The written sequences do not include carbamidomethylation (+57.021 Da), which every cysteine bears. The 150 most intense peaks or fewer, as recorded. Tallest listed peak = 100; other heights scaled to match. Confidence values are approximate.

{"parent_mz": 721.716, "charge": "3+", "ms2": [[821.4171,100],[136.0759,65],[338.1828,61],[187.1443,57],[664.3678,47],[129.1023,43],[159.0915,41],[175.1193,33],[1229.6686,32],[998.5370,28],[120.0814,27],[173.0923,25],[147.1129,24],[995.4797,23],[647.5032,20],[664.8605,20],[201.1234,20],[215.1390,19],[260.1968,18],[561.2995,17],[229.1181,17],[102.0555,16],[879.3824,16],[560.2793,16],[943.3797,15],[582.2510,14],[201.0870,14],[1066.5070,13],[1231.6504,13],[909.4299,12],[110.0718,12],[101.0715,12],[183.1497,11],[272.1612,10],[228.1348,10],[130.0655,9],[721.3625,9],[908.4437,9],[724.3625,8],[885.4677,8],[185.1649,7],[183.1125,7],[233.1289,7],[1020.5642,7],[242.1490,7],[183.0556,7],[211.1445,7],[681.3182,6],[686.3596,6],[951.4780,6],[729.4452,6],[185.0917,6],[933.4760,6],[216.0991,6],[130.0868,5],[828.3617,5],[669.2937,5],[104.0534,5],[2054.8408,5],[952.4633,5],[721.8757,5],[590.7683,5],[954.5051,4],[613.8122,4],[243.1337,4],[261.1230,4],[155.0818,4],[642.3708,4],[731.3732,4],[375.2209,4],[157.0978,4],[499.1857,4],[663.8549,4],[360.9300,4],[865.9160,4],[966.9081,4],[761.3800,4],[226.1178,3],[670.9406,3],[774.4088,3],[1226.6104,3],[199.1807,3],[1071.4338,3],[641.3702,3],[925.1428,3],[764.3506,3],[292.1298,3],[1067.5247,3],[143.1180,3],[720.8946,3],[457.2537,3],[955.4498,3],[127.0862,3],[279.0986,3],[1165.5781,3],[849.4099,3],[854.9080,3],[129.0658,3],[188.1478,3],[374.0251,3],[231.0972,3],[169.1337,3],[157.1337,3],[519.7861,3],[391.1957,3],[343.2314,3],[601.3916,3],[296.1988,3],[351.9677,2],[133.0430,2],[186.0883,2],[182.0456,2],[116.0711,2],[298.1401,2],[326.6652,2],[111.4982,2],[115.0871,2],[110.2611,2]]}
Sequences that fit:
- TLGVVDKGDIVASSPYAVTDR (99%)
Molecular formula: C94H155N25O33 | Calculated monoisotopic mass: 2162.1219 Da | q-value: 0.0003 | Protein: Calpain-like cysteine peptidase, putative (Tb06.2N9.670, Q584X4) | Taxon: Trypanosoma brucei | Precursor neutral mass: 2162.126 Da | Order not fixed by the main ion series: T1-L2, V4-D9, A17-V18, T19-D20
Peak assignments:
| m/z | ion |
|---|---|
| 175.1193 | y1 |
| 391.1957 | y3 |
| 561.2995 | y5 |
| 724.3625 | y6 |
| 821.4171 | y7 |
| 908.4437 | y8 |
| 995.4797 | y9 |
| 1066.5070 | y10 |
| 1165.5781 | y11 |
| 215.1390 | b2 |
| 272.1612 | b3 |
| 885.4677 | b9 |
| 187.1443 | a2 |
| 136.0759 | immonium Y |
| 188.1478 | a2 iso1 |

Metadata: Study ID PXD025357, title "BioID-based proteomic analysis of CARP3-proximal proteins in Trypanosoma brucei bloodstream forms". Species sampled: Trypanosoma brucei. Sample details: material: cells; time: bloodstream form. The peptides come from proteins digested with trypsin. Instrument for these spectra: Q Exactive. Processing: isotope clusters collapsed and converted to charge 1; other peaks left as measured.